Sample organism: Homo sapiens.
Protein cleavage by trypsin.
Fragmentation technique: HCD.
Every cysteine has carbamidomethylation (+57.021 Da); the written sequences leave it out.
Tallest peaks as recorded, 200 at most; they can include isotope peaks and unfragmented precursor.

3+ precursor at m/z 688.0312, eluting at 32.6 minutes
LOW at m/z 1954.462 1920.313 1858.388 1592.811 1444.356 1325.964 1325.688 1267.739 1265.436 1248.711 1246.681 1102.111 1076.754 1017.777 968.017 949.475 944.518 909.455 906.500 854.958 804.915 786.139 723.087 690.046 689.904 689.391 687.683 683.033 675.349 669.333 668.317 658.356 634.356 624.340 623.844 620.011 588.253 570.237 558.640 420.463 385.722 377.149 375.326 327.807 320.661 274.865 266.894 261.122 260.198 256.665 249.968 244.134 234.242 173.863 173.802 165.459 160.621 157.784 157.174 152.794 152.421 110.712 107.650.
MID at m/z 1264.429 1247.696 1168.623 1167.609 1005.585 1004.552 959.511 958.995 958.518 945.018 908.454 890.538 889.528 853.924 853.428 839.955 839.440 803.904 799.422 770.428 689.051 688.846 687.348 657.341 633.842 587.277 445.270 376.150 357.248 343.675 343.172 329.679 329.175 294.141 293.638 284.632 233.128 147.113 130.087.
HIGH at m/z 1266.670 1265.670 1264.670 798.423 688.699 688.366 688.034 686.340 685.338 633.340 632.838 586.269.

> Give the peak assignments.
147.113 [y1 +K], 260.198 [y2 +L], 357.248 [y3 +P], 889.528 [y7], 445.270 [y7^2], 1004.552 [y8 +D], 1167.609 [y9 +Y], 1264.670 [y10 +P], 632.838 [y10^2], 586.269 [b5], 293.638 [b5^2], 685.338 [b6 +V], 343.172 [b6^2], 798.423 [b7 +I], 853.428 [b14^2], 130.087 [y1-NH3], 284.632 [b5-H2O^2], 668.317 [b6-NH3], 657.341 [a6], 770.428 [a7], 688.034 [parent^3], 233.128 [internal PY-CO], 261.122 [internal PY], 376.150 [internal PYD], 294.141 [b5^2 M+1], 343.675 [b6^2 M+1], 587.277 [b5 M+1], 633.340 [y10^2 M+1], 633.842 [y10^2 M+2], 686.340 [b6 M+1], 687.348 [b6 M+2], 688.366 [parent^3 M+1], 688.699 [parent^3 M+2], 799.422 [b7 M+1], 853.924 [b14^2 M+1], 890.538 [y7 M+1], 1168.623 [y9 M+1], 1265.670 [y10 M+1], 1266.670 [y10 M+2]

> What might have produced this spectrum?
NRNSNVIPYDYNRVPLK (confident, 99%)

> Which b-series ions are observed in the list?
b5, b6, b7 and b14.

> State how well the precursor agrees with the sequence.
The m/z calculates to 688.0325, so the error is -1.8 ppm.